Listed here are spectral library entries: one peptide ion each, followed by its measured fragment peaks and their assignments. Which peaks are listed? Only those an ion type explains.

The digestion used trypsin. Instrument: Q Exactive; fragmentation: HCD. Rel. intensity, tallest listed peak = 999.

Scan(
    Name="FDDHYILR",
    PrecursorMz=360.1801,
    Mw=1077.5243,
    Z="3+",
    ions={
    110.07: (310, "immonium H"),
    112.09: (14, "immonium R-17"),
    120.08: (999, "immonium F"),
    136.08: (75, "immonium Y"),
    158.09: (30, "y1-17"),
    175.12: (151, "y1"),
    225.10: (30, "int(DH-28)"),
    235.11: (14, "a2"),
    249.16: (23, "int(YI-28)"),
    253.09: (54, "int(DH)"),
    271.17: (45, "y2-17"),
    273.13: (16, "int(HY-28)"),
    277.15: (19, "int(YI)"),
    288.20: (71, "y2"),
    301.13: (26, "int(HY)"),
    351.21: (116, "y5^2"),
    368.12: (66, "int(DDH)"),
    399.71: (15, "y6-18^2"),
    401.28: (110, "y3"),
    408.72: (27, "y6^2"),
    457.23: (31, "y7-18^2"),
    466.23: (46, "y7^2"),
    531.18: (16, "int(DDHY)"),
    564.35: (212, "y4"),
    701.40: (19, "y5")
}
)
Confidence in the match: 0.99

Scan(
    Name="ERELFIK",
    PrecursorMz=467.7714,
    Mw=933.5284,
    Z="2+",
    ions={
    120.08: (740, "immonium F"),
    129.10: (788, "y1-18"),
    130.09: (780, "y1-17"),
    147.11: (879, "y1"),
    260.20: (151, "y2"),
    269.12: (173, "b2-17"),
    286.15: (108, "b2"),
    415.19: (146, "b3"),
    458.77: (88, "precursor-18^2"),
    528.28: (397, "b4"),
    647.35: (386, "a5"),
    675.34: (999, "b5"),
    760.43: (402, "a6"),
    788.43: (229, "b6")
}
)
Confidence in the match: 0.90

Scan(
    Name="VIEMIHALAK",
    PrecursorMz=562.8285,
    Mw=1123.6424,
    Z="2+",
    ions={
    102.05: (66, "immonium E"),
    110.07: (350, "immonium H"),
    129.10: (380, "y1-18"),
    130.09: (235, "y1-17"),
    147.11: (361, "y1"),
    185.16: (999, "a2"),
    201.12: (103, "y2-17"),
    209.10: (94, "int(HA)"),
    213.16: (283, "b2"),
    215.14: (156, "int(IE-28)"),
    218.15: (101, "y2"),
    243.13: (100, "int(IE)"),
    322.19: (75, "int(IHA)"),
    342.20: (94, "b3"),
    393.22: (86, "int(HALA)"),
    402.27: (115, "y4"),
    539.33: (120, "y5"),
    652.41: (100, "y6"),
    783.45: (127, "y7"),
    912.49: (266, "y8")
}
)
Confidence in the match: 0.99

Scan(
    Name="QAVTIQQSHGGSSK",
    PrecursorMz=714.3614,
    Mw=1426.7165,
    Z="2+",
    ions={
    101.07: (180, "a1"),
    129.10: (172, "y1-18"),
    147.11: (263, "y1"),
    172.11: (892, "a2"),
    182.09: (900, "b2-18"),
    183.08: (305, "b2-17"),
    200.10: (999, "b2"),
    201.12: (191, "int(VT)"),
    281.16: (397, "b3-18"),
    282.14: (480, "b3-17"),
    299.17: (747, "b3"),
    382.21: (320, "b4-18"),
    383.19: (708, "b4-17"),
    435.22: (642, "y5"),
    449.70: (230, "y9-17^2"),
    495.29: (202, "b5-18"),
    565.28: (215, "y11^2"),
    572.28: (402, "y6"),
    659.31: (673, "y7"),
    705.36: (634, "precursor-18^2"),
    769.35: (239, "y8-18"),
    770.34: (377, "y8-17"),
    787.37: (398, "y8"),
    897.41: (451, "y9-18"),
    898.40: (666, "y9-17"),
    915.43: (579, "y9"),
    1028.50: (351, "y10"),
    1129.56: (736, "y11"),
    1228.61: (238, "y12")
}
)
Confidence in the match: 0.99